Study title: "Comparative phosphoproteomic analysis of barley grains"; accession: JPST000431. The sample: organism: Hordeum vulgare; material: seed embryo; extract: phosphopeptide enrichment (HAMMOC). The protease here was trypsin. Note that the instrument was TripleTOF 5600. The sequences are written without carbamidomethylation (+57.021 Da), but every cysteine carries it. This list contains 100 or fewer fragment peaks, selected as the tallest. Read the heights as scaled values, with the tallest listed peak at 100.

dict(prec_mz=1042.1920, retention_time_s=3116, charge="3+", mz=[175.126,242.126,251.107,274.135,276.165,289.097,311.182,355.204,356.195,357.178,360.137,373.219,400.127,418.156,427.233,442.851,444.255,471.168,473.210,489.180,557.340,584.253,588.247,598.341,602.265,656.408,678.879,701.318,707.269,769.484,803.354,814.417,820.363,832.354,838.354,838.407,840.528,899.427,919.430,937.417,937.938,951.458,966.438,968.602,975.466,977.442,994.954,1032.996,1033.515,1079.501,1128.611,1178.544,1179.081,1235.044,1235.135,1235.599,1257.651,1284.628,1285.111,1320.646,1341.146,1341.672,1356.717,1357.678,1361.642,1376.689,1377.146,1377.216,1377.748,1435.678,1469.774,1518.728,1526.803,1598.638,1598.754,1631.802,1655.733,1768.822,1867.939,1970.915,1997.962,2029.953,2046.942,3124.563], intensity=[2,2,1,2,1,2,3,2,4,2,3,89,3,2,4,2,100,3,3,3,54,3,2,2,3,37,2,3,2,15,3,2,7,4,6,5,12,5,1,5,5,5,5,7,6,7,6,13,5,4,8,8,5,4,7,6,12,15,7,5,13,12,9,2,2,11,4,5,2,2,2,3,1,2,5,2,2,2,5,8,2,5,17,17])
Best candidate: TATFCSGILQQLDYGLVECQALVLAPTR (strong, 90%)
Molecular formula: C137H222N36O43S2
Cleavages seen: 17 of 27
Measured neutral mass: 3123.554 Da
Residues the ladder does not order: T1-T3, F4-L9, Q11-L12, G15-L16, T27-R28
Fragment assignments:
b3	274.135
y2	276.165
int CQ	289.097
y3-H2O	355.204
y3-NH3	356.195
int QLD	357.178
y3	373.219
y4-NH3	427.233
y4	444.255
y5	557.340
y6	656.408
y12^2+	678.879
b7-H2O	707.269
y7	769.484
b8-H2O	820.363
y8	840.528
b9	951.458
y9	968.602
b10	1079.501
y10	1128.611
y11	1257.651
b12	1320.646
y12	1356.717
b13	1435.678
b14	1598.754
b17	1867.939
precursor	3124.563